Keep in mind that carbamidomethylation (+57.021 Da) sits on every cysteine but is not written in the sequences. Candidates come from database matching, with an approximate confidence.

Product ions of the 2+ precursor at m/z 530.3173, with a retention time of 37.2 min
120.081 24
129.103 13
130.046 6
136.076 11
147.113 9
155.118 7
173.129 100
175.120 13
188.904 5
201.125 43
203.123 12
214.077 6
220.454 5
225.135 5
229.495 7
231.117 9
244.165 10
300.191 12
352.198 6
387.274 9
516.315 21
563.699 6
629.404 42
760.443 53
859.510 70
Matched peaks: {"175.120": "y1 +R", "387.274": "y3 +VL", "516.315": "y4 +E", "629.404": "y5 +L", "760.443": "y6 +M", "859.510": "y7 +V", "201.125": "b2 +SI", "300.191": "b3 +V", "173.129": "a2", "203.123": "VM-CO internal", "231.117": "VM internal"}
Putative peptide: SIVMLEVLR
Chance of being right: 99%
Modifications: none
Bond coverage: 6 of 8
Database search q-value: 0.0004
Measured neutral mass: 1058.620 Da
Stretches of unproven order: S1-I2, V7-L8

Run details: Recorded for this sample: organism: Plasmodium falciparum; strain: NF54; extract: streptavidin pull-down of biotinylated proteins; method: nanoLC-MS/MS Orbitrap Exploris 480 DDA positive mode. The enzyme used for digestion was trypsin. Fragmentation was done with HCD.